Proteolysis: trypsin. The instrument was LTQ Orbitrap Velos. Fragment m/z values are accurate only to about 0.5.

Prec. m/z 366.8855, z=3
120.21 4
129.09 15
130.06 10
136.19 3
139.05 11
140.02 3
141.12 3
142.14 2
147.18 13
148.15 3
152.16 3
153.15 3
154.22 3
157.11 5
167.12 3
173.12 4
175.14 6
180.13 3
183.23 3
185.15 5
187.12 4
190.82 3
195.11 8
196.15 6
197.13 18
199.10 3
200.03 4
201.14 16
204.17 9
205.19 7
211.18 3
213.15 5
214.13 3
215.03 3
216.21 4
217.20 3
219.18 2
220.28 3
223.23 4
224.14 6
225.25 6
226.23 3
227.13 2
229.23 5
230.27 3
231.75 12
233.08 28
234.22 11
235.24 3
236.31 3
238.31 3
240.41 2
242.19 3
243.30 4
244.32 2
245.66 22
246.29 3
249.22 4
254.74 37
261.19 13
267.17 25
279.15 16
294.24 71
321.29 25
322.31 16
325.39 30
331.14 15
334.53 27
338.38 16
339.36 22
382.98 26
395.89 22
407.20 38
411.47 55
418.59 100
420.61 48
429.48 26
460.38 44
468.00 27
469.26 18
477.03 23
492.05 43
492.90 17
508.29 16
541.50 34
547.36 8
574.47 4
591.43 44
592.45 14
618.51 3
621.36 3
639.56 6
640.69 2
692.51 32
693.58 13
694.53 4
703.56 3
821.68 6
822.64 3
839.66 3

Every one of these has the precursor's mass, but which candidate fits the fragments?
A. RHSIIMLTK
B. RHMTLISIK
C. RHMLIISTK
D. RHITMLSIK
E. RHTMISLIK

Option D.

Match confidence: almost certain, 98%
Fragment assignments: 147.18 is y1; 460.38 is y4; 591.43 is y5; 692.51 is y6; 294.24 is b2; 407.20 is b3; 204.17 is b3^2+; 508.29 is b4; 254.74 is b4^2+; 420.61 is b7^2+; 477.03 is b8^2+; 411.47 is b7-H2O^2+; 468.00 is b8-H2O^2+; 129.09 is a1 or y1-H2O; 592.45 is y5 isotope; 693.58 is y6 isotope